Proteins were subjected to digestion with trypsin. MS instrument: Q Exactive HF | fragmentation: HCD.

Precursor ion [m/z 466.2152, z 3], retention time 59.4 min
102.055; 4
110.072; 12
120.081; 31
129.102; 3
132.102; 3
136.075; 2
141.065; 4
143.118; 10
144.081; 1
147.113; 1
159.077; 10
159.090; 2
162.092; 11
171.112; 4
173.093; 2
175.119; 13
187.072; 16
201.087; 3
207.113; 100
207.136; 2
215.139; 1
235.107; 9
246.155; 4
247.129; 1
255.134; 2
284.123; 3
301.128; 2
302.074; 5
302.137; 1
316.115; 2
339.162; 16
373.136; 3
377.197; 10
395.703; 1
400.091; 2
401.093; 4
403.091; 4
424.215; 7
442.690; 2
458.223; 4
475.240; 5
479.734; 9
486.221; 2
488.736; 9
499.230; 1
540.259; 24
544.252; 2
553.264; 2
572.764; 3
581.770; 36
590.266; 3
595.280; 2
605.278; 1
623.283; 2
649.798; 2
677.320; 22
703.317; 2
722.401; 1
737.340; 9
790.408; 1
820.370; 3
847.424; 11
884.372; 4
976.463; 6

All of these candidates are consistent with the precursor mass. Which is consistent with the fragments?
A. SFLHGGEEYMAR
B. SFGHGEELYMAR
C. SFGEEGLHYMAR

C, that is, SFGEEGLHYMAR.

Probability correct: 99%
Annotated peaks: imm E (102.055) | imm H (110.072) | imm F (120.081) | imm Y (136.075) | GE-CO internal (159.077) | y1 (175.119) | GE internal (187.072) | a2 (207.113) | b2 (235.107) | y2 (246.155) | HY internal (301.128) | GEE internal (316.115) | y5++ (339.162) | GEEG internal (373.136) | y3 (377.197) | y6++ (395.703) | y7++ (424.215) | y8-H2O++ (479.734) | y8++ (488.736) | y4 (540.259) | y9-H2O++ (544.252) | y9++ (553.264) | y10-H2O++ (572.764) | y10++ (581.770) | y5 (677.320) | y6 (790.408) | y7 (847.424) | y8 (976.463)
Probable co-eluting peptide: VAETLM(+15.99)FDYHR (3+, m/z 466.55): b2 (171.112) | y3 (475.240) | y4 (590.266) | y5 (737.340) | y6 (884.372)